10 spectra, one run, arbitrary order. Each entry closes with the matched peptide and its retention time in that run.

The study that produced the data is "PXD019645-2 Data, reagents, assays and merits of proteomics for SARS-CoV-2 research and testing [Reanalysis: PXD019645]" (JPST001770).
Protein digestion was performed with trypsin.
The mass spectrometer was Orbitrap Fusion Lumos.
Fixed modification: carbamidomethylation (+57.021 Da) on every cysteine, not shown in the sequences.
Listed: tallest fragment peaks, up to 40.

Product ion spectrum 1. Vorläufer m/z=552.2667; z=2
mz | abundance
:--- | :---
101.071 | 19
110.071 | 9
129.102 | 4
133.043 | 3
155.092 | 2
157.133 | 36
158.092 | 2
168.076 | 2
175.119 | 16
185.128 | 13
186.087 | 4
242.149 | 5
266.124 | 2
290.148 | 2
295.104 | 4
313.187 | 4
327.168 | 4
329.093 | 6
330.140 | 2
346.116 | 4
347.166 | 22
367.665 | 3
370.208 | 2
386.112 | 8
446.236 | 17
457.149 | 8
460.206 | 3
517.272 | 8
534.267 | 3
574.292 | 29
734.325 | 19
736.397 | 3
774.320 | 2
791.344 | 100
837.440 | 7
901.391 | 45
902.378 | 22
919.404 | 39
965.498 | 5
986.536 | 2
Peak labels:
y1 +R: 175.119
y2 +D: 290.148
y3 +G: 347.166
y4 +V: 446.236
y5 +A: 517.272
y6 +G: 574.292
y7 +C: 734.325
y7^2+: 367.665
y8 +G: 791.344
y9 +Q: 919.404
y9^2+: 460.206
b2 +AL: 185.128
b3 +Q: 313.187
b4 +G: 370.208
y1-NH3: 158.092
y3-NH3: 330.140
y8-NH3: 774.320
y9-H2O: 901.391
y9-NH3: 902.378
a2: 157.133
internal-QG: 186.087
internal-LQ: 242.149
internal-QGC: 346.116
imm(Q): 101.071
imm(C(cam)): 133.043
Possible peptides:
#1 ALQGCGAVGDR	99%
Retention time: 4.8 min

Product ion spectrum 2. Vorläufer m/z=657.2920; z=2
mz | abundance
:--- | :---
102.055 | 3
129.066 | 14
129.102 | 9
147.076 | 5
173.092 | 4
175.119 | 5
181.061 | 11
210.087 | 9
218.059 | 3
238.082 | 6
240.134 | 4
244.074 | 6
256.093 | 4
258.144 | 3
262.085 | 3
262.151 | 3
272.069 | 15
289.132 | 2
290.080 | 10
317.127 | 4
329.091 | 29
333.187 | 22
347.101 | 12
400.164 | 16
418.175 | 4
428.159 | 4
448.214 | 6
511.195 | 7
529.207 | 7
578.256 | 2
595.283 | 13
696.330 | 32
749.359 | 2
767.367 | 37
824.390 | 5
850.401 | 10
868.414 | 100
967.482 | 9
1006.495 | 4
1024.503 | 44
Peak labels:
y1 +R: 175.119
y2 +S: 262.151
y3 +A: 333.187
y4 +D: 448.214
y5 +F: 595.283
y6 +T: 696.330
y7 +A: 767.367
y8 +T: 868.414
y9 +V: 967.482
y10 +G: 1024.503
b2 +EC: 290.080
b3 +G: 347.101
y5-NH3: 578.256
y7-H2O: 749.359
y8-H2O: 850.401
y10-H2O: 1006.495
b2-H2O: 272.069
b3-H2O: 329.091
b4-H2O: 428.159
b5-H2O: 529.207
a1: 102.055
a2: 262.085
internal-TA: 173.092
internal-CG: 218.059
internal-GVT-H2O: 240.134
internal-GVT: 258.144
internal-CGV: 317.127
internal-CGVT: 418.175
Possible peptides:
#1 ECGVTATFDASR	99%
Retention time: 7.8 min

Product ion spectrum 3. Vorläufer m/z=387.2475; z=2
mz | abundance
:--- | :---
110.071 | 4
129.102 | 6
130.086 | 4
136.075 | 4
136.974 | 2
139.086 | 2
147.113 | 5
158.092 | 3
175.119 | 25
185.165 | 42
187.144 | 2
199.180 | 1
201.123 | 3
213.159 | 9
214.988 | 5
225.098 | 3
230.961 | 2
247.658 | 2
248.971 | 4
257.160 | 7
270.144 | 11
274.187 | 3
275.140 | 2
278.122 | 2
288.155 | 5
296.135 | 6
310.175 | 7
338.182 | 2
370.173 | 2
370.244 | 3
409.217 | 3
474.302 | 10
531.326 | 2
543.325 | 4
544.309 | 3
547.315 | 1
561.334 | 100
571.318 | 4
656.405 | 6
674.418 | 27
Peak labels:
y1 +R: 175.119
y2 +V: 274.187
y4 +SL: 474.302
y5 +S: 561.334
y6 +L: 674.418
b2 +VL: 213.159
y1-NH3: 158.092
y2-NH3: 257.160
y3-NH3: 370.244
y5-H2O: 543.325
y5-NH3: 544.309
y6-H2O: 656.405
a2: 185.165
internal-LS: 201.123
internal-LSS-H2O: 270.144
internal-LSS: 288.155
Possible peptides:
#1 VLSSLVR	95%
Retention time: 7.6 min

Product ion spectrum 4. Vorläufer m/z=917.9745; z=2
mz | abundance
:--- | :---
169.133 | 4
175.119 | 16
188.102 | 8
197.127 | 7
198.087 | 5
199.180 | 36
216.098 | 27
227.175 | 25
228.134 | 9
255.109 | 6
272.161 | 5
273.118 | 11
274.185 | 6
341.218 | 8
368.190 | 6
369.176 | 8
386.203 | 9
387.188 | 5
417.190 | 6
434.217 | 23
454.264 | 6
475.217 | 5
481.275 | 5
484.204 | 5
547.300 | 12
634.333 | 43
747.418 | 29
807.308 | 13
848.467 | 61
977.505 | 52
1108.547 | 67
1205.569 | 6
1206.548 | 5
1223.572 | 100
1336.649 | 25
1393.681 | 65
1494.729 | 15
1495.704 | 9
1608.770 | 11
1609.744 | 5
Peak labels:
y1 +R: 175.119
y2 +V: 274.185
y3 +C: 434.217
y4 +I: 547.300
y5 +S: 634.333
y6 +L: 747.418
y7 +T: 848.467
y8 +E: 977.505
y9 +M: 1108.547
y10 +D: 1223.572
y11 +L: 1336.649
y12 +G: 1393.681
y13 +T: 1494.729
y14 +N: 1608.770
b2 +IL: 227.175
b3 +N: 341.218
y3-NH3: 417.190
y10-H2O: 1205.569
y10-NH3: 1206.548
b5-H2O: 481.275
a2: 199.180
internal-NT-CO: 188.102
internal-NT-H2O: 198.087
internal-NT: 216.098
internal-LN: 228.134
internal-NTG-H2O: 255.109
internal-TGL: 272.161
internal-NTG: 273.118
internal-LNTG: 386.203
internal-TGLD: 387.188
Possible peptides:
#1 ILNTGLDMETLSICVR	99%
Retention time: 14.9 min

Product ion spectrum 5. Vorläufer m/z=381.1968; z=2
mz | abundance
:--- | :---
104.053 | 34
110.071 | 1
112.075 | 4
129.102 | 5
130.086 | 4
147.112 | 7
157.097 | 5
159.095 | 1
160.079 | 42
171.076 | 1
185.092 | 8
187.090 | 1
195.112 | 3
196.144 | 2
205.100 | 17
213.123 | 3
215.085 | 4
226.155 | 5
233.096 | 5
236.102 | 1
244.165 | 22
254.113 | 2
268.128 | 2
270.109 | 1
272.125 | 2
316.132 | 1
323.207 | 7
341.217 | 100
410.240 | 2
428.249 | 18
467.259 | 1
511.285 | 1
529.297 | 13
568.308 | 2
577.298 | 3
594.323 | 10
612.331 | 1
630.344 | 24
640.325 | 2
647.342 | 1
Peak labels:
y1 +K: 147.112
y2 +P: 244.165
y3 +P: 341.217
y4 +S: 428.249
y5 +T: 529.297
y6 +T: 630.344
b2 +MT: 233.096
y1-H2O: 129.102
y1-NH3: 130.086
y2-H2O: 226.155
y3-H2O: 323.207
y4-H2O: 410.240
y5-H2O: 511.285
y6-H2O: 612.331
b2-H2O: 215.085
b3-H2O: 316.132
a2: 205.100
internal-SP-CO: 157.097
internal-SP: 185.092
internal-PP: 195.112
imm(M): 104.053
Possible peptides:
#1 MTTSPPK	99%
Retention time: 3.8 min

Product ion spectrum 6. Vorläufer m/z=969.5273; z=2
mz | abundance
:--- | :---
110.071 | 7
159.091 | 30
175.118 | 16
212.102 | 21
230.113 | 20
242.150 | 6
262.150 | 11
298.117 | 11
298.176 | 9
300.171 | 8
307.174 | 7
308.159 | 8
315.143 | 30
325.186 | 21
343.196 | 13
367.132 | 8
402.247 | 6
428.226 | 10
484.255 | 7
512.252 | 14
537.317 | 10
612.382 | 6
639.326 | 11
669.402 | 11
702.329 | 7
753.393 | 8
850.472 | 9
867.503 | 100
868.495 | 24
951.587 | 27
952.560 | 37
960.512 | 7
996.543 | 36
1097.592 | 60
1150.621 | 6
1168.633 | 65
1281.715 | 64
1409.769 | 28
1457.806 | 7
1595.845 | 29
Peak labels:
y1 +R: 175.118
y3 +VQ: 402.247
y5 +PL: 612.382
y6 +G: 669.402
y8 +PT: 867.503
y9 +E: 996.543
y10 +T: 1097.592
y11 +A: 1168.633
y12 +L: 1281.715
y13 +Q: 1409.769
y14 +W: 1595.845
b2 +QT: 230.113
b3 +I: 343.196
y8-NH3: 850.472
y11-H2O: 1150.621
b2-H2O: 212.102
b3-H2O: 325.186
b4-NH3: 512.252
b5-H2O: 639.326
b6-NH3: 753.393
parent-H2O^2+: 960.512
internal-QL: 242.150
internal-IW: 300.171
internal-WQ: 315.143
internal-IWQ: 428.226
imm(W): 159.091
Possible peptides:
#1 QTIWQLATEPTGPLVQR	99%
Retention time: 14.7 min

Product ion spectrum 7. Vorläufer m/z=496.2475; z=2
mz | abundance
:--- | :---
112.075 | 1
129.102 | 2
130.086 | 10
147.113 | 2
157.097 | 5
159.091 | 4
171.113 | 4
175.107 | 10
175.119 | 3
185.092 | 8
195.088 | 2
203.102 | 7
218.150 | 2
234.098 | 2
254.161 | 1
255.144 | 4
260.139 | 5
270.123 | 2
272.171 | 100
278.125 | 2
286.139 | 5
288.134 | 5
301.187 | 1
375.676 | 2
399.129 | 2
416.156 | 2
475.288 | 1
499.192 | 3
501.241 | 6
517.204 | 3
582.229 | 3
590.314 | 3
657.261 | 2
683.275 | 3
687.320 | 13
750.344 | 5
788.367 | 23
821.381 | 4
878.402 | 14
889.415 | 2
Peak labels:
y1 +K: 147.113
y4 +NTL: 475.288
y5 +D: 590.314
y6 +C: 750.344
y6^2+: 375.676
y7 +A: 821.381
y8 +G: 878.402
b2 +LG: 171.113
b5 +ACD: 517.204
y1-H2O: 129.102
y1-NH3: 130.086
b5-H2O: 499.192
Possible peptides:
#1 LGACDNTLK	99%
Retention time: 5.4 min

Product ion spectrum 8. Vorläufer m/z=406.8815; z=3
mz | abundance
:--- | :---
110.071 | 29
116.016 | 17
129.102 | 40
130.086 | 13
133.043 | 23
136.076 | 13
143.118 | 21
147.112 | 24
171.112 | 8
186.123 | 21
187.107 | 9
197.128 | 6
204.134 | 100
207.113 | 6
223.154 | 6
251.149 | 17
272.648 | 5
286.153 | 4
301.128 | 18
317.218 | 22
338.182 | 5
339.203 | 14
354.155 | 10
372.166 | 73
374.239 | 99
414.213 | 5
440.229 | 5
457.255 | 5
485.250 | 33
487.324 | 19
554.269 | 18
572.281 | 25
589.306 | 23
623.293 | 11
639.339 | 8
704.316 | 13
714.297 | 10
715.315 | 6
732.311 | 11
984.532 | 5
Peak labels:
y1 +K: 147.112
y2 +G: 204.134
y3 +L: 317.218
y4 +G: 374.239
y5 +L: 487.324
y9: 984.532
b3 +AYH: 372.166
b4 +L: 485.250
b5 +S: 572.281
b6 +C: 732.311
y1-H2O: 129.102
y1-NH3: 130.086
y2-H2O: 186.123
y2-NH3: 187.107
b3-H2O: 354.155
b5-H2O: 554.269
b6-H2O: 714.297
a2: 207.113
a4: 457.255
a6: 704.316
internal-LG-CO: 143.118
internal-LG: 171.112
internal-HL-CO: 223.154
internal-HL: 251.149
internal-YH: 301.128
internal-HLS: 338.182
internal-YHL: 414.213
imm(H): 110.071
imm(C(cam)): 133.043
imm(Y): 136.076
Possible peptides:
#1 AYHLSCLGLGK	99%
Retention time: 8.7 min

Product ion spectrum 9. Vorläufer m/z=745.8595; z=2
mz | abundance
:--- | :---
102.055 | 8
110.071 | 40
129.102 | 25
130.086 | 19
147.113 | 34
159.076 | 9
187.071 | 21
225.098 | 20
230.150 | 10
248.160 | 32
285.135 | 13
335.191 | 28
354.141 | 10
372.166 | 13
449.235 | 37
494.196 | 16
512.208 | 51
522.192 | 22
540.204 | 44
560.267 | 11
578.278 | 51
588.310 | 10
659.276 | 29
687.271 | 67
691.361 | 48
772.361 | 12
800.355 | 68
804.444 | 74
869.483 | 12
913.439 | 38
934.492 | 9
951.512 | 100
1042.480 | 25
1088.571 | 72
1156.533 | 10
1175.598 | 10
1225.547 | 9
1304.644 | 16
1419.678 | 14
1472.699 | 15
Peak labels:
y1 +K: 147.113
y2 +T: 248.160
y3 +S: 335.191
y4 +N: 449.235
y5 +E: 578.278
y6 +I: 691.361
y7 +L: 804.444
y8 +F: 951.512
y9 +H: 1088.571
y10 +S: 1175.598
y10^2+: 588.310
y11 +E: 1304.644
y12 +D: 1419.678
b2 +AD: 187.071
b5 +ESH: 540.204
b6 +F: 687.271
b7 +L: 800.355
b8 +I: 913.439
b9 +E: 1042.480
b10 +N: 1156.533
y1-H2O: 129.102
y1-NH3: 130.086
y2-H2O: 230.150
y5-H2O: 560.267
y8-NH3: 934.492
b5-H2O: 522.192
b11-H2O: 1225.547
a2: 159.076
a5: 512.208
a6: 659.276
a7: 772.361
internal-SH: 225.098
internal-HF: 285.135
internal-ESH: 354.141
internal-SHF: 372.166
imm(E): 102.055
imm(H): 110.071
Possible peptides:
#1 ADESHFLIENSTK	99%
Retention time: 7.6 min

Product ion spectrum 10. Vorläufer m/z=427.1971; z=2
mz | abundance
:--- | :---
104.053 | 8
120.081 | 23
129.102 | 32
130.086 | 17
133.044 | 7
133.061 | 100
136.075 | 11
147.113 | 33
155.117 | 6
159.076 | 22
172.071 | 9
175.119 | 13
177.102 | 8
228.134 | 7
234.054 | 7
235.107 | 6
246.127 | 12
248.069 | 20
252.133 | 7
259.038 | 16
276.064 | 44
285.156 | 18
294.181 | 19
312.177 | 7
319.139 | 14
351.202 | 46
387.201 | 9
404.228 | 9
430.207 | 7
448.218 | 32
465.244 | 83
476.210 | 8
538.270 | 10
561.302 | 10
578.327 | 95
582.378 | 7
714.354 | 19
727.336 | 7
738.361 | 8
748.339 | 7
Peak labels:
y1 +K: 147.113
y2 +F: 294.181
y3 +G: 351.202
y4 +N: 465.244
y5 +I: 578.327
y6 +C: 738.361
b2 +DC: 276.064
y1-H2O: 129.102
y1-NH3: 130.086
y4-NH3: 448.218
y5-NH3: 561.302
a2: 248.069
internal-NG: 172.071
internal-IN: 228.134
internal-ING: 285.156
internal-NGF: 319.139
imm(F): 120.081
imm(C(cam)): 133.044
Possible peptides:
#1 DCINGFK	99%
Retention time: 6.4 min